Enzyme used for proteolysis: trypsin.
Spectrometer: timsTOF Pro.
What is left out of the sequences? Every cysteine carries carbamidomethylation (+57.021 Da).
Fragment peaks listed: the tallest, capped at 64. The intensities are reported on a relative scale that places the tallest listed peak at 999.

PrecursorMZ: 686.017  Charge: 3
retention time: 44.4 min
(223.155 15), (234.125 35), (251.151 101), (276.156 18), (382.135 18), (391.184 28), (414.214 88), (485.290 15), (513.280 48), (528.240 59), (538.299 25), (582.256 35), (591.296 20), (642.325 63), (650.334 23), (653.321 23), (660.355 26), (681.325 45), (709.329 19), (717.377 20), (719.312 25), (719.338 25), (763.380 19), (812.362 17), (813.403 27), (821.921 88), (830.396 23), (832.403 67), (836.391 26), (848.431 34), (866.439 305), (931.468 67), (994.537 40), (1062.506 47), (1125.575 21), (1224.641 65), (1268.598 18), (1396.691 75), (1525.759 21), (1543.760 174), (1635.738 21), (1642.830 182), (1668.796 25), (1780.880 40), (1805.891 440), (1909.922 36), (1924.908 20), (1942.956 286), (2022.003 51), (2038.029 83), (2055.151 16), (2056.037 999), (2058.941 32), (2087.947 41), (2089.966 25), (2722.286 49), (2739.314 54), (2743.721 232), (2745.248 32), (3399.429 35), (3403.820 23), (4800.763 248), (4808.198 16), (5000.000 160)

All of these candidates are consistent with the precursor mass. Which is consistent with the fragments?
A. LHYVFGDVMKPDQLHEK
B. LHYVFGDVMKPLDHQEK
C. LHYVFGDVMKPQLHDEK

The peptide is LHYVFGDVMKPQLHDEK (C). Ion matches (b and y): 21 for A, 21 for B and 23 for C.

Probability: 0.99
Fragment annotation:
223.155: a2
251.151: b2
276.156: y2
382.135: HDE internal
391.184: y3
414.214: b3
485.290: a4
513.280: b4
528.240: y4
660.355: b5
717.377: b6
763.380: y13-H2O^2
813.403: y14-NH3^2
821.921: y14^2
832.403: b7
848.431: y7-H2O
866.439: y7
931.468: b8
994.537: y8
1062.506: b9
1125.575: y9
1224.641: y10
1396.691: y12
1525.759: y13-H2O
1543.760: y13
1642.830: y14
1780.880: b15
1805.891: y15
1909.922: b16
1942.956: y16
2056.037: p